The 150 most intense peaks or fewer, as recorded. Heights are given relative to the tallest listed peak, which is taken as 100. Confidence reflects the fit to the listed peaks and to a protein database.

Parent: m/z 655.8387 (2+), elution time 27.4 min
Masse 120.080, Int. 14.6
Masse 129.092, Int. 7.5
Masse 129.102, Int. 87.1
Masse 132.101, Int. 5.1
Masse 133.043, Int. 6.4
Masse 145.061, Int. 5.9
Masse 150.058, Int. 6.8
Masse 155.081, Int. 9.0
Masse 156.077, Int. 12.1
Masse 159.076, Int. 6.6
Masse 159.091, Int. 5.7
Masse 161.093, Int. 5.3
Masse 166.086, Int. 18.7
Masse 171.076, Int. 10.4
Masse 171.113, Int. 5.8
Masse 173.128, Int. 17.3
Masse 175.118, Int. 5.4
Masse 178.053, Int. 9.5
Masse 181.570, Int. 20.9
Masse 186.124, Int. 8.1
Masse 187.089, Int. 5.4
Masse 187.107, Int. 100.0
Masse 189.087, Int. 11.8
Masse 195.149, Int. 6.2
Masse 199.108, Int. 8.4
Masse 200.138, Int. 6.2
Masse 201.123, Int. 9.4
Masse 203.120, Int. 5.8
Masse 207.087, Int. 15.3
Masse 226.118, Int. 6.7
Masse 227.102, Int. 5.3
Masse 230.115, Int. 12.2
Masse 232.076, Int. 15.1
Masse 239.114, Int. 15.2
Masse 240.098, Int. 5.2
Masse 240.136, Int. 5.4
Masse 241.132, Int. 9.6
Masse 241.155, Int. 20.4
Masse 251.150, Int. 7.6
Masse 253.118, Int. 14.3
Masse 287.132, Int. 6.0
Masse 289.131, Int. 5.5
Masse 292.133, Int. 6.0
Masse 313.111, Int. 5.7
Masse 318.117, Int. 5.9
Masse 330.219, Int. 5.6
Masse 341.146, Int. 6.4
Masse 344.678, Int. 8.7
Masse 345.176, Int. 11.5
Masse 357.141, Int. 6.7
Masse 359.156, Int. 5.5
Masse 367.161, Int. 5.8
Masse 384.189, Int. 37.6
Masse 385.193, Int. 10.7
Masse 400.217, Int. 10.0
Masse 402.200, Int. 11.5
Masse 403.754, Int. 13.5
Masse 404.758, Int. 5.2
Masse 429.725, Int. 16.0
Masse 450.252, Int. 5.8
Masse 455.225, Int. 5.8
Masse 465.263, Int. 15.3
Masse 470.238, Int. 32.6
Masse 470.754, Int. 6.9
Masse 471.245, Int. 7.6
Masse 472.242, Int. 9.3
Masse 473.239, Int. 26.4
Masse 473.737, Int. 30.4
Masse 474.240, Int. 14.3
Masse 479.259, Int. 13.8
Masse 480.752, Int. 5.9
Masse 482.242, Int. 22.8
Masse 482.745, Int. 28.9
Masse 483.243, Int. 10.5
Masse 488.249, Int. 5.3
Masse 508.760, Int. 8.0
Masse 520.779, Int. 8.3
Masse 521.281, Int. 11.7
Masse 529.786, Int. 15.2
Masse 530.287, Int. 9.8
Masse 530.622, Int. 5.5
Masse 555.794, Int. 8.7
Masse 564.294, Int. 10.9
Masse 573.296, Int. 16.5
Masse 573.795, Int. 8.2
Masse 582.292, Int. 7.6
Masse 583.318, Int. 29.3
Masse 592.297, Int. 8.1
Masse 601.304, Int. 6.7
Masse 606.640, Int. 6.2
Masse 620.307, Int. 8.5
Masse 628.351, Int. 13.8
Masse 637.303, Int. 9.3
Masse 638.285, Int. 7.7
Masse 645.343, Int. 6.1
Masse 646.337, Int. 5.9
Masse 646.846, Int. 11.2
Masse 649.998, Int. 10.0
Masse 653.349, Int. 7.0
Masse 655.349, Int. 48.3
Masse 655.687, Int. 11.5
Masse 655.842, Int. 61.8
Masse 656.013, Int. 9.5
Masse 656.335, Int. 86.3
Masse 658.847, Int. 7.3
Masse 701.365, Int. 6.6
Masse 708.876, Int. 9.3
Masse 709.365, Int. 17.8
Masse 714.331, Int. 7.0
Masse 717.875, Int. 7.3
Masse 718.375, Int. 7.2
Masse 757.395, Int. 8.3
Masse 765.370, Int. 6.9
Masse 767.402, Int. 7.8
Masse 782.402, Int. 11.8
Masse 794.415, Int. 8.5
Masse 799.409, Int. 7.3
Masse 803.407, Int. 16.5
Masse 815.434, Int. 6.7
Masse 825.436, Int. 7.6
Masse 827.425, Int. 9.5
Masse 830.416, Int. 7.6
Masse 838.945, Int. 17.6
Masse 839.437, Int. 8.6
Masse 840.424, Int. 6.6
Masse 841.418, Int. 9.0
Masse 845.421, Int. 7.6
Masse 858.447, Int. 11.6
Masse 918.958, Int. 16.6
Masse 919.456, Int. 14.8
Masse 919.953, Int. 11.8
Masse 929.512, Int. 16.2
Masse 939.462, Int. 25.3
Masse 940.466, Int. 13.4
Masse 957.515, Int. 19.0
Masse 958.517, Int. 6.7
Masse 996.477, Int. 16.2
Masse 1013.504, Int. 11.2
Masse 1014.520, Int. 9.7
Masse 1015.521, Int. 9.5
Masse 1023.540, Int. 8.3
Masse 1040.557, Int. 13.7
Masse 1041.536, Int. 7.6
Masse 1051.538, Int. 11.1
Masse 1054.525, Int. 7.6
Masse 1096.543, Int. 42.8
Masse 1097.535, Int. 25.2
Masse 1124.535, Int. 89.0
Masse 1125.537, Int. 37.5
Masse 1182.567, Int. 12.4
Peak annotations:
  166.086 y1 +F
  253.118 y2 +S
  1054.525 y9
  1182.567 y11 +GA
  186.124 b2 +KG
  628.351 b6
  757.395 b7 +E
  858.447 b8 +T
  429.725 b8 2+
  957.515 b9 +V
  479.259 b9 2+
  529.786 b10 2+ +T
  573.296 b11 2+ +S
  240.136 b3-NH3
  840.424 b8-H2O
  841.418 b8-NH3
  1040.557 b10-H2O
  1041.536 b10-NH3
  520.779 b10-H2O 2+
  564.294 b11-H2O 2+
  929.512 a9
  655.842 parent 2+
  120.080 imm(F)
  530.287 b10 2+ iso1
  573.795 b11 2+ iso1
  958.517 b9 iso1
Leading candidate: KGANRTETVTSF
Estimated confidence: almost certain
Molecular formula: C55H91N17O20; Theoretical neutral mass: 1309.6626 Da; Precursor error: +0.2 ppm; Bond coverage: 9 of 11; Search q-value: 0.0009; Species: Homo sapiens

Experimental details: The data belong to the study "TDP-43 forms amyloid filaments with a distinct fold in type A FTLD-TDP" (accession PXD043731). Sample organism: Homo sapiens. The peptides result from digestion with chymotrypsin. Instrument and fragmentation method: Orbitrap Eclipse, HCD.